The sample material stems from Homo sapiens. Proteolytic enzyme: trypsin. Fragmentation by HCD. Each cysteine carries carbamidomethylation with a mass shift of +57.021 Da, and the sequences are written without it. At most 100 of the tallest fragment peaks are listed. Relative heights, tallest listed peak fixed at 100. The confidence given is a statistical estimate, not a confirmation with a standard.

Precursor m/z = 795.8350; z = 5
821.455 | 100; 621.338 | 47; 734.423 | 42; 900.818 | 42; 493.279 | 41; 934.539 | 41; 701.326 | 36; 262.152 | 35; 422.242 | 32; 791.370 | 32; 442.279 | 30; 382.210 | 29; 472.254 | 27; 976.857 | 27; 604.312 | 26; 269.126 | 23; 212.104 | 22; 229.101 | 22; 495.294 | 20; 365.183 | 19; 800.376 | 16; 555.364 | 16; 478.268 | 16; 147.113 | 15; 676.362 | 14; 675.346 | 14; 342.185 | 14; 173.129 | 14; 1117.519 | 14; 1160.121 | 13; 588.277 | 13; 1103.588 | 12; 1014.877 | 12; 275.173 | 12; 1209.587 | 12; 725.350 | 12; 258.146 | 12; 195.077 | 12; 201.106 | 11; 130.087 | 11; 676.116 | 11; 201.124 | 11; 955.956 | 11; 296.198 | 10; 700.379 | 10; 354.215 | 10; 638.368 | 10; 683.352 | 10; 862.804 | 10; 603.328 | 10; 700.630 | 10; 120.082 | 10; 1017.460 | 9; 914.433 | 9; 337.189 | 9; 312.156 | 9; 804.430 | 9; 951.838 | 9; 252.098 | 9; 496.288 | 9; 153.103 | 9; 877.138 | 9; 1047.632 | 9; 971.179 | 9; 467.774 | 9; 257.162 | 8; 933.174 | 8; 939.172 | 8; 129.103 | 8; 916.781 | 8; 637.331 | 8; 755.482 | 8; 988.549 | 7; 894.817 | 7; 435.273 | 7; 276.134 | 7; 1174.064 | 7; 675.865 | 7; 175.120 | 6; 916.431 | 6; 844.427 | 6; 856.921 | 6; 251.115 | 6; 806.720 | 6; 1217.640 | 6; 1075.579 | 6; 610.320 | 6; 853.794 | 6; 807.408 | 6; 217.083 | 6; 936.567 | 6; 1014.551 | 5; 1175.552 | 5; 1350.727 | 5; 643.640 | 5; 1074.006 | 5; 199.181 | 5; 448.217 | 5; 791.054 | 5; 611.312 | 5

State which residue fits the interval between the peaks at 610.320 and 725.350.
Here the gap is 115.030, a match for aspartate (D) with its residue mass of 115.027.

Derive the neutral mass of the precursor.
3974.139 Da = 5 × (m/z − 1.00728).

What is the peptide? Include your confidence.
1. NPGLLDDPNLVVKINGKHYNWAVAAPMILSLQAFQK: 0.99

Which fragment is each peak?
821.455 = y7; 621.338 = y5; 734.423 = y6; 900.818 = b25 3+; 493.279 = y4; 934.539 = y8; 422.242 = y3; 382.210 = b4; 976.857 = b27 3+; 604.312 = y5-NH3; 269.126 = b3; 212.104 = b2; 229.101 = internal-PM; 495.294 = b5; 365.183 = b4-NH3; 478.268 = b5-NH3; 147.113 = y1; 342.185 = internal-PMI; 173.129 = internal-LS-CO; 1014.877 = b28 3+ M+1; 275.173 = y2; 725.350 = b7; 258.146 = y2-NH3; 195.077 = b2-NH3; 201.106 = internal-PM-CO; 130.087 = y1-NH3; 201.124 = internal-LS; 354.215 = a4; 638.368 = y11 2+; 120.082 = F immonium; 804.430 = y7-NH3; 252.098 = b3-NH3; 877.138 = b24 3+; 1047.632 = y9; 467.774 = y8 2+; 257.162 = y2-H2O; 933.174 = b26 3+; 129.103 = y1-H2O; 276.134 = internal-FQ; 251.115 = b3-H2O; 610.320 = b6; 1014.551 = b28 3+; 1350.727 = b25 2+

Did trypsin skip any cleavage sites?
The count is 2, after K13 and K17.

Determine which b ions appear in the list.
b2, b3, b4, b5, b6, b7, b24, b25, b26, b27 and b28.

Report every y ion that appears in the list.
y1, y2, y3, y4, y5, y6, y7, y8, y9 and y11.